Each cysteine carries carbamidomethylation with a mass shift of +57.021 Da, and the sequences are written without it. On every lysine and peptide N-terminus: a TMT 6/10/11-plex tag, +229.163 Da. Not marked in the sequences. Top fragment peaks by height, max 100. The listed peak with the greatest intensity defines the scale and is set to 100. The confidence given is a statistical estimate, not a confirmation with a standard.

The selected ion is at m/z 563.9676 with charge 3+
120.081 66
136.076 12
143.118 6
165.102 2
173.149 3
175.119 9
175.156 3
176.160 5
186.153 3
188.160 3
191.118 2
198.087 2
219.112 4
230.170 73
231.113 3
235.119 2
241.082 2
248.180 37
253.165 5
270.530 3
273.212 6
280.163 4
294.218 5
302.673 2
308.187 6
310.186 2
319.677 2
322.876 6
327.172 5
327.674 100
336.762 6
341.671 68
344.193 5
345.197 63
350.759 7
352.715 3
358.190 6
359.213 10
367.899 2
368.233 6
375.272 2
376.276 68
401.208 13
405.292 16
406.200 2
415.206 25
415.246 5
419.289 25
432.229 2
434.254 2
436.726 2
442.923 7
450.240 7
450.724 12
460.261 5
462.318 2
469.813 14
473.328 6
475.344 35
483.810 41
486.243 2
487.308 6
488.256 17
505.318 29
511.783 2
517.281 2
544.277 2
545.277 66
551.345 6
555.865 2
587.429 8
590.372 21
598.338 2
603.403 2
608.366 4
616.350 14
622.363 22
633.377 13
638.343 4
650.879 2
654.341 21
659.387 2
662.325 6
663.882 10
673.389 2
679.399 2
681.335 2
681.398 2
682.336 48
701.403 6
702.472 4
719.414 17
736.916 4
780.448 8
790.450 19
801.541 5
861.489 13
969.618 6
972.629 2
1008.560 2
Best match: EEGHFAAEDVK
Conf.: very strong
Mods: only the fixed ones | Elemental formula: C69[13C]8H118N16[15N]2O24 | Theoretical neutral mass: 1688.8775 Da | Mass error: +2.0 ppm | Bond coverage: 10 of 10 | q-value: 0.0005 | Source protein: Spectrin alpha chain, non-erythrocytic 1 (SPTAN1, Q13813) | Species: Homo sapiens | Observed mass: 1688.881 Da
Annotated peaks: 120.08 immonium F | 191.12 FA-CO internal | 219.11 FA internal | 230.17 intact tag | 341.67 b4²⁺ | 359.21 b1 | 376.28 y1 | 406.20 b5-H2O²⁺ | 415.21 b5²⁺ | 450.72 b6²⁺ | 460.26 a2 | 475.34 y2 | 486.24 b7²⁺ | 488.26 b2 | 517.28 a3 | 545.28 b3 | 590.37 y3 | 654.34 a4 | 682.34 b4 | 701.40 y4-H2O | 719.41 y4 | 790.45 y5 | 861.49 y6 | 1008.56 y7

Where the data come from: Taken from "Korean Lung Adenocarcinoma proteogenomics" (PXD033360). Organism(s): Homo sapiens. Sample details: material: lung tissue; clinical group: never-smoker lung adenocarcinoma without EGFR or ALK alteration; extract: tryptic peptides, high-pH reversed-phase fraction, global proteome; fraction: 8. Proteins were cut into peptides with trypsin. Instrument used: Q Exactive. Fragmentation used: HCD.